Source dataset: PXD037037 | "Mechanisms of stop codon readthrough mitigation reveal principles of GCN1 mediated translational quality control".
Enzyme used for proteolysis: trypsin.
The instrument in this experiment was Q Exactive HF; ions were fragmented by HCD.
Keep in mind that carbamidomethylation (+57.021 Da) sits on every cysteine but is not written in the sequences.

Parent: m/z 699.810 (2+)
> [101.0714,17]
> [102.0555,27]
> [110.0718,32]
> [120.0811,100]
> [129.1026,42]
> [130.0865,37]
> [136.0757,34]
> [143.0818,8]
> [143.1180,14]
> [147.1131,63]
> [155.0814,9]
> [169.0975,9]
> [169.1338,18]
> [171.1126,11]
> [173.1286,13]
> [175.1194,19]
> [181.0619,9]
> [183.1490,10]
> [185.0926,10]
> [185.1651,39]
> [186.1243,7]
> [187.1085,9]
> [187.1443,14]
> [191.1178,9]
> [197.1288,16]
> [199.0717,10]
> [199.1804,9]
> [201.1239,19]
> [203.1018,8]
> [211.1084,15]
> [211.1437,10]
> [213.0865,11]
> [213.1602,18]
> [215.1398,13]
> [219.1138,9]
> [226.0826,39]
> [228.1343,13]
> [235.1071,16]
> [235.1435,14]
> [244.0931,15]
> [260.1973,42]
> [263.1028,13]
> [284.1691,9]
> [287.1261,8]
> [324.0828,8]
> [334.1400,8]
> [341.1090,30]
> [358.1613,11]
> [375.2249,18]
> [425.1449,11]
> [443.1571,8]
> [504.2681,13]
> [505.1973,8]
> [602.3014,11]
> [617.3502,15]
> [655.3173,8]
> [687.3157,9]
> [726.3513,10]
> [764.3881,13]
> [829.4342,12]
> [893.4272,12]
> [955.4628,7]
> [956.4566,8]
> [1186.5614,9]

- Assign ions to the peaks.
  {"a1": 102.0555, "imm. F": 120.0811, "y1-H2O": 129.1026, "y1-NH3": 130.0865, "y1": 147.1131, "b2-H2O": 226.0826, "b2": 244.0931, "y2": 260.1973, "b3-H2O": 341.1090, "internal-LED": 358.1613, "y3": 375.2249, "y4": 504.2681, "internal-M(ox)LED": 505.1973, "y5": 617.3502, "y6": 764.3881, "y7-CH4SO": 829.4342, "y7": 893.4272}

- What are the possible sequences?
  {"ENDFEM(ox)LEDIK": "confident, 99%"}

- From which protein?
  CCR4-NOT transcription complex subunit 11 (ntl-11, Q9NA34, Caenorhabditis elegans), residues 28 to 38.